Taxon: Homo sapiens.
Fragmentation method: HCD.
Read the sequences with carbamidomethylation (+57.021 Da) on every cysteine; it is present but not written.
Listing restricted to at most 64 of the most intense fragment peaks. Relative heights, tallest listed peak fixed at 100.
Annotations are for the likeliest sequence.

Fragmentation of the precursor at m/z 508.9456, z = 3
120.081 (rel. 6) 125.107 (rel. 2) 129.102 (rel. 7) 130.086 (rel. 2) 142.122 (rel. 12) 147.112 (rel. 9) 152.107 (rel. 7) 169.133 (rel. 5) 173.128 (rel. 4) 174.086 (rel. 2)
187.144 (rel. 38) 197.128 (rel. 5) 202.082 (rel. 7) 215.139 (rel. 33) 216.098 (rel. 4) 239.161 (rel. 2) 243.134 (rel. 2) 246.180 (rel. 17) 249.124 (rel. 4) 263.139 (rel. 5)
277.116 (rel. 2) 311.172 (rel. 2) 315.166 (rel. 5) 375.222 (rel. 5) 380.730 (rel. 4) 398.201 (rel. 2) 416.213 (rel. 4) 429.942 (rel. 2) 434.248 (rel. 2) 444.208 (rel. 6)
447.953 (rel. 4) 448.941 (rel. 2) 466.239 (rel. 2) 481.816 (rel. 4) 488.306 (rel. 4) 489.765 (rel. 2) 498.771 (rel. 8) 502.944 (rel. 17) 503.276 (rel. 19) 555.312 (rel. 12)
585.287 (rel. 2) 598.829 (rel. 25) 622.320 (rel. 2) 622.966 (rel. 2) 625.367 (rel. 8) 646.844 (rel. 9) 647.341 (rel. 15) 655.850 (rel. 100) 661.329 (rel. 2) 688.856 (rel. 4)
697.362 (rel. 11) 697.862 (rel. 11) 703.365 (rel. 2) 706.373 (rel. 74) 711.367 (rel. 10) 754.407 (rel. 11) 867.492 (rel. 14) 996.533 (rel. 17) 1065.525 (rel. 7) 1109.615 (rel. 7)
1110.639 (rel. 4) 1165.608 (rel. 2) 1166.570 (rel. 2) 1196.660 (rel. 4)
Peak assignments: 147.112 (y1), 246.180 (y2), 375.222 (y3), 488.306 (y4), 625.367 (y5), 754.407 (y6), 867.492 (y7), 434.248 (y7 2+), 996.533 (y8), 498.771 (y8 2+), 1109.615 (y9), 555.312 (y9 2+), 598.829 (y10 2+), 655.850 (y11 2+), 706.373 (y12 2+), 215.139 (b2), 416.213 (b4), 129.102 (y1-H2O), 130.086 (y1-NH3), 489.765 (y8-H2O 2+), 646.844 (y11-H2O 2+), 647.341 (y11-NH3 2+), 697.362 (y12-H2O 2+), 697.862 (y12-NH3 2+), 197.128 (b2-H2O), 311.172 (b3-H2O), 398.201 (b4-H2O), 187.144 (a2), 502.944 (precursor-H2O 3+), 503.276 (precursor-NH3 3+), 174.086 (int. NS-CO), 202.082 (int. NS), 216.098 (int. TN), 243.134 (int. LE), 315.166 (int. NSL), 444.208 (int. NSLE)
ID: LTNSLELEHIEVK (confidence 0.99)
Modifications: none | Elemental formula: C67H113N17O23 | Mass error: -3.0 ppm | Matched intensity: 82% | Protein match: Leucine--tRNA ligase, cytoplasmic (LARS1, Q9P2J5) | Position in protein: 1027-1039 | Organism: Homo sapiens | Observed mass: 1523.815 Da